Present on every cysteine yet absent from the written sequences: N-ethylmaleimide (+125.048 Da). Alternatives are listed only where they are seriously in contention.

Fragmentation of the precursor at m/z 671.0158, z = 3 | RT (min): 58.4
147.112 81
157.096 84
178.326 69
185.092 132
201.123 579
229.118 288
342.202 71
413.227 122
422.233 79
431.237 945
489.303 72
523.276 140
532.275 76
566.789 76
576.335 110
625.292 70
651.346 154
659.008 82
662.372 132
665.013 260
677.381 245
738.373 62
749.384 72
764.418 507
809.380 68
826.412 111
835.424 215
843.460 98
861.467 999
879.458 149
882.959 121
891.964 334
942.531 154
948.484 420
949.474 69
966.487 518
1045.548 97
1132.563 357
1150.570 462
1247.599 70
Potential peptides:
#1 DLLTAHIDSPSPSTSSAALK | 99%
Modifications: none | Calculated mass: 2010.0269 Da | Matched intensity: 82% | Bond coverage: 13 of 19 | Measured neutral mass: 2010.026 Da | Residues the ladder does not order: D1-L2, T4-A5, P12-S13, S16-L19
Ion assignments: y1 (147.11), internal SP-28 (157.10), internal SP (185.09), a2 (201.12), b2 (229.12), b3 (342.20), y9-18^2+ (422.23), y9^2+ (431.24), y5 (489.30), y11^2+ (523.28), b10^2+ (532.28), y12^2+ (566.79), y6 (576.34), b6 (651.35), precursor-18^3+ (665.01), y7 (677.38), y15^2+ (749.38), b7 (764.42), y17-18^2+ (826.41), y17^2+ (835.42), y9-18 (843.46), y9 (861.47), b8 (879.46), y18-18^2+ (882.96), y18^2+ (891.96), b9 (966.49), y11 (1045.55), b11 (1150.57), y13 (1247.60)

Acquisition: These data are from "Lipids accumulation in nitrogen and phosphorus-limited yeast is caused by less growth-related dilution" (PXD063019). Species in the dataset: Yarrowia lipolytica and Rhodotorula toruloides. Digestion was done with trypsin. Frag. method: HCD.